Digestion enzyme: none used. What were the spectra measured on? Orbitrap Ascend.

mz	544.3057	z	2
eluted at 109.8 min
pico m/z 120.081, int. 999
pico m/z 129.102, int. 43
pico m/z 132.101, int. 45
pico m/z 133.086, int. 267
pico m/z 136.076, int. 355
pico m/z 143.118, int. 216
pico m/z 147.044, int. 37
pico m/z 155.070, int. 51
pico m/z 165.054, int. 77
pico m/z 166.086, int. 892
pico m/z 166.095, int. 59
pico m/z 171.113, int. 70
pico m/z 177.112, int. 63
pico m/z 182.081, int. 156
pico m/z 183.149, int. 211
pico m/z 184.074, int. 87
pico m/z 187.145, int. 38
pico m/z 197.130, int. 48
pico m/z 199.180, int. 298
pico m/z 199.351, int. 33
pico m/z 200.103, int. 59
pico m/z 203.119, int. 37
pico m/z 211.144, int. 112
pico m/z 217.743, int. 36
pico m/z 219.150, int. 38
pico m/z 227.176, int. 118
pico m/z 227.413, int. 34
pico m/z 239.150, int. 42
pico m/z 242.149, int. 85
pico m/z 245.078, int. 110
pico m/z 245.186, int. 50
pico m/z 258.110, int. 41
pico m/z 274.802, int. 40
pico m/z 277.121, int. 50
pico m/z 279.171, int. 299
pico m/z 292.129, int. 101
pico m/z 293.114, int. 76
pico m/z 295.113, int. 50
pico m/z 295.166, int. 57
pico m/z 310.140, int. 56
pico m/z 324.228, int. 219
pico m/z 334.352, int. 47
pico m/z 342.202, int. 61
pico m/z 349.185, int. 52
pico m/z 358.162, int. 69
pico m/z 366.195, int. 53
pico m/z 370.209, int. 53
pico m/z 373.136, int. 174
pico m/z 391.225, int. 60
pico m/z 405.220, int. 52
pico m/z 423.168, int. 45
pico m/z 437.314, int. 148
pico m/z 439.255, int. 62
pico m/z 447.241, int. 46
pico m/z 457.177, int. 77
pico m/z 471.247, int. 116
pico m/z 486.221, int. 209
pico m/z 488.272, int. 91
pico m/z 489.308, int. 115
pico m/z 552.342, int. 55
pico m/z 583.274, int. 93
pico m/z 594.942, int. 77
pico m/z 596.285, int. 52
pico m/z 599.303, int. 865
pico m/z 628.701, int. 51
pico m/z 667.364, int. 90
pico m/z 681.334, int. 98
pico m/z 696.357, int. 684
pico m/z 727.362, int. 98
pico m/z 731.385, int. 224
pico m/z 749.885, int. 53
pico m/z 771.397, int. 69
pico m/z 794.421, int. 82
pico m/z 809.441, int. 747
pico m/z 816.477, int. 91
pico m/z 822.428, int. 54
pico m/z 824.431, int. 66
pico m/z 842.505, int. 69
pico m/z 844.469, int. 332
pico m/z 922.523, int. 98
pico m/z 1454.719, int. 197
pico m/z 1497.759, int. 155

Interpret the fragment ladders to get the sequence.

Converting the precursor at m/z 544.3057 (2+) to neutral mass gives 1086.597 Da.

From the C-terminus, the y series, with water plus one proton (19.018) as its origin:
y1 166.086: +147.068 = F
y2 279.171: +113.085 = L/I
y4 489.308: +210.137 = a gap that may be L/I + P (this step gives no order)
Whole peptide (MH+) minus the last y ion: 598.30 = an unresolved gap

The b series is read from the N-terminus and starts from a proton (1.007):
b2 227.176: +226.169 = a mass that would fit L/I + L/I
b3 342.202: +115.026 = D
b4 471.247: +129.045 = E
b5 599.303: +128.056 = Q
b6 696.357: +97.054 = P
b7 809.441: +113.084 = L/I
b8 922.523: +113.082 = L/I
What is left from the last b ion to MH+ less water: 147.07 = F

Reading, N- to C-terminus: {226.169}DEQPLLF (unresolved stretches are given as masses). L is written for L/I.

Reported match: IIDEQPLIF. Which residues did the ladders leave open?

Gap 226.169 -> II (226.168)
The whole peptide comes to 1086.596 Da, against 1086.597 measured.

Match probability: 0.99
Peak annotations:
| m/z | ion |
|---|---|
| 166.09 | y1+ |
| 279.17 | y2+ |
| 489.31 | y4+ |
| 227.18 | b2+ |
| 342.20 | b3+ |
| 471.25 | b4+ |
| 599.30 | b5+ |
| 696.36 | b6+ |
| 809.44 | b7+ |
| 922.52 | b8+ |
| 199.18 | a2+ |
| 183.15 | internal-PL-CO |
| 211.14 | internal-PL |
| 245.08 | internal-DE |
| 258.11 | internal-EQ |
| 324.23 | internal-PLI |
| 358.16 | internal-IDE |
| 373.14 | internal-DEQ |
| 486.22 | internal-IDEQ |
| 120.08 | F immonium |